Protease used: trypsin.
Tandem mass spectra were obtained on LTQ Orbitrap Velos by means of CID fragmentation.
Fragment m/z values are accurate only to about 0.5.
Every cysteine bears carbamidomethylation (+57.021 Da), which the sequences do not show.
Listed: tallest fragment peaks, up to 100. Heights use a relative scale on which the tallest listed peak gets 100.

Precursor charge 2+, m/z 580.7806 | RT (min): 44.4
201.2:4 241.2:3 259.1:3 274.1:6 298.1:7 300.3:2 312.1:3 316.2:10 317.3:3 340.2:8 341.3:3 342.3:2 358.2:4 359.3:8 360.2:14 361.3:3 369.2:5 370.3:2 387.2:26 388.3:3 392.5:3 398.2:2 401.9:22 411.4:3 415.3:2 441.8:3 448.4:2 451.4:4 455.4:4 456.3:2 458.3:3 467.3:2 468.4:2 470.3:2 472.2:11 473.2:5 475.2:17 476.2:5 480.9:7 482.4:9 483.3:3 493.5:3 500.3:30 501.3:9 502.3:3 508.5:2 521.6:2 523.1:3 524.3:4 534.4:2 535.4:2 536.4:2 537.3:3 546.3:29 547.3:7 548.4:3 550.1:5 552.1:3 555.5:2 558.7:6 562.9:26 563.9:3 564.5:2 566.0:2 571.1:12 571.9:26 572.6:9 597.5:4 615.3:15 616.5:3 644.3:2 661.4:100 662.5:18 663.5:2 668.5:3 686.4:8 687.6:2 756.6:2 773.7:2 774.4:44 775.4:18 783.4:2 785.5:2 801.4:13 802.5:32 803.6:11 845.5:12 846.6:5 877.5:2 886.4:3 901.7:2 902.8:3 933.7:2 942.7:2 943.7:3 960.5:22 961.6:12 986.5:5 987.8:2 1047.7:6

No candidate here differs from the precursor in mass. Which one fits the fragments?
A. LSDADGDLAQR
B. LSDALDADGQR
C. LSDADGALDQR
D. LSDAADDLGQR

Option: B; peptide: LSDALDADGQR. A count of matched b and y ions gives 11 for A, 19 for B, 11 for C and 14 for D.

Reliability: confident
Identified fragments:
* 201.2 = b2
* 298.1 = b3-H2O
* 316.2 = b3
* 360.2 = y3
* 361.3 = y3 13C
* 369.2 = b4-H2O
* 387.2 = b4
* 388.3 = b4 13C
* 475.2 = y4
* 476.2 = y4 13C
* 500.3 = b5
* 501.3 = b5 13C
* 546.3 = y5
* 547.3 = y5 13C
* 571.9 = parent-H2O++
* 615.3 = b6
* 616.5 = b6 13C
* 644.3 = y6-NH3
* 661.4 = y6
* 662.5 = y6 13C
* 686.4 = b7
* 687.6 = b7 13C
* 774.4 = y7
* 775.4 = y7 13C
* 783.4 = b8-H2O
* 801.4 = b8
* 845.5 = y8
* 846.6 = y8 13C
* 960.5 = y9
* 961.6 = y9 13C
* 986.5 = b10